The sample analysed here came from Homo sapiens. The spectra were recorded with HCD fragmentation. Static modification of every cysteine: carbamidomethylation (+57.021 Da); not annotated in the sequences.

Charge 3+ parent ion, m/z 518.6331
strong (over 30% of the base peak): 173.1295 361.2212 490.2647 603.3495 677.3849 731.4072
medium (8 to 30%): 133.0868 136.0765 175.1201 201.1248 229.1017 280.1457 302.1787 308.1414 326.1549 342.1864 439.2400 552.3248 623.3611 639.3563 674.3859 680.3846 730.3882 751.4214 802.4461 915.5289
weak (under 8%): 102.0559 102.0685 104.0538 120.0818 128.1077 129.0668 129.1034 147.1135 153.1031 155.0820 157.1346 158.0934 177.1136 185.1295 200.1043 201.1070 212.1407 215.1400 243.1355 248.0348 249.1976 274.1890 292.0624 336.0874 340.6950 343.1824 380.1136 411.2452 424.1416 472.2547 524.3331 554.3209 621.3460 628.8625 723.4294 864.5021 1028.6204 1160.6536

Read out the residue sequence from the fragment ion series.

Neutral precursor mass: 1552.877 Da, from m/z 518.6331 at charge 3+.

y series, reading in from the C-terminus, initial value water plus a proton (19.018):
y1 175.1201: +156.1023 = R
y2 274.1890: +99.0689 = V
y3 361.2212: +87.0322 = S
y4 490.2647: +129.0435 = E
y5 603.3495: +113.0848 = L/I
y6 674.3859: +71.0364 = A
y7 731.4072: +57.0213 = G
y8 802.4461: +71.0389 = A
y9 915.5289: +113.0828 = L/I
y10 1028.6204: +113.0915 = L/I
Interval from the last y ion to the full peptide (MH+): 525.26 = an unread stretch

Take a proton (1.007) as the start and read the b series from the N-terminus:
b2 201.1248: +200.1175 = a gap that may be L/I + S, or T + V (this step gives no order)
b 639.3563: +438.2315 = an unread stretch

Between the cleavages of b 201.1248 and y 1028.6204, by the precursor mass: 325.15 = an unread stretch

Together the steps give (200.1175 Da)(325.15 Da)LLAGALESVR, with each open stretch written as its mass. I and L are not distinguished.

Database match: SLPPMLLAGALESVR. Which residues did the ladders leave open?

SL weighs 200.116, for the gap of 200.1175.
PPM weighs 325.146, for the gap of 325.15.
Peptide mass: 1552.865 Da (calculated).

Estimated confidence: high
Fragment ions:
- y1 +R, 175.1201
- y2 +V, 274.1890
- y3 +S, 361.2212
- y4 +E, 490.2647
- y5 +L, 603.3495
- y5²⁺, 302.1787
- y6 +A, 674.3859
- y7 +G, 731.4072
- y8 +A, 802.4461
- y9 +L, 915.5289
- y10 +L, 1028.6204
- y12²⁺ +PM, 628.8625
- y13²⁺ +P, 677.3849
- b2 +SL, 201.1248
- b6, 639.3563
- y1-NH3, 158.0934
- y4-H2O, 472.2547
- b6-H2O, 621.3460
- a2, 173.1295
- int(AG), 129.0668
- int(LA-CO), 157.1346
- int(LA), 185.1295
- int(AGA), 200.1043
- int(PM-CO), 201.1070
- int(LE-CO), 215.1400
- int(PM), 229.1017
- int(LE), 243.1355
- int(PPM), 326.1549
- int(PML), 342.1864
- int(LPPM), 439.2400
- int(PPMLL), 552.3248
- int(PPMLLA), 623.3611
- imm. E, 102.0559
- imm. M, 104.0538